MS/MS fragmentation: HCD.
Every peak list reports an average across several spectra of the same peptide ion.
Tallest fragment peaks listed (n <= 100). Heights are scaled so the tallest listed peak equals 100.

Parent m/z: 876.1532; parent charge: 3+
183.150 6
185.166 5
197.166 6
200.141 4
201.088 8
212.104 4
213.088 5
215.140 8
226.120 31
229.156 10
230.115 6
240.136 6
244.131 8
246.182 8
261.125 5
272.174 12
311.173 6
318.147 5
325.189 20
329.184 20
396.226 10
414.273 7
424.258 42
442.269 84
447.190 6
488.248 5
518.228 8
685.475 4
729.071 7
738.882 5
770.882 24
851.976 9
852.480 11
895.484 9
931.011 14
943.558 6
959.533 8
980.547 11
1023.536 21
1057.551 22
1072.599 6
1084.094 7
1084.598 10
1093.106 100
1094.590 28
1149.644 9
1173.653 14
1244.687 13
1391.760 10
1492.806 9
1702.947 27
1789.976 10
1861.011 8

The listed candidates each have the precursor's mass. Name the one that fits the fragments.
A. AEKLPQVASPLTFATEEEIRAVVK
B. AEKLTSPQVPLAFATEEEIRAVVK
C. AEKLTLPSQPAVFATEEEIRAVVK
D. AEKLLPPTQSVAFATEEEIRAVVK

A
Matched b and y ions stand at 20 for A, 12 for B, 12 for C and 12 for D.

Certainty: secure, 99%
Matched peaks: 201.088 is b2; 215.140 is LT internal; 226.120 is PQ internal; 229.156 is y2-NH3; 246.182 is y2; 311.173 is b3-H2O; 325.189 is b6-H2O²⁺; 329.184 is b3; 396.226 is PQVA internal; 414.273 is a4; 424.258 is b4-H2O; 442.269 is b4; 685.475 is y6; 851.976 is y15²⁺; 852.480 is y23³⁺; 895.484 is y16²⁺; 931.011 is y17²⁺; 943.558 is y8; 980.547 is y18²⁺; 1072.599 is y9; 1084.094 is y20-H2O²⁺; 1084.598 is y20-NH3²⁺; 1093.106 is y20²⁺; 1149.644 is y21²⁺; 1173.653 is y10; 1244.687 is y11; 1391.760 is y12; 1492.806 is y13; 1702.947 is y15; 1789.976 is y16; 1861.011 is y17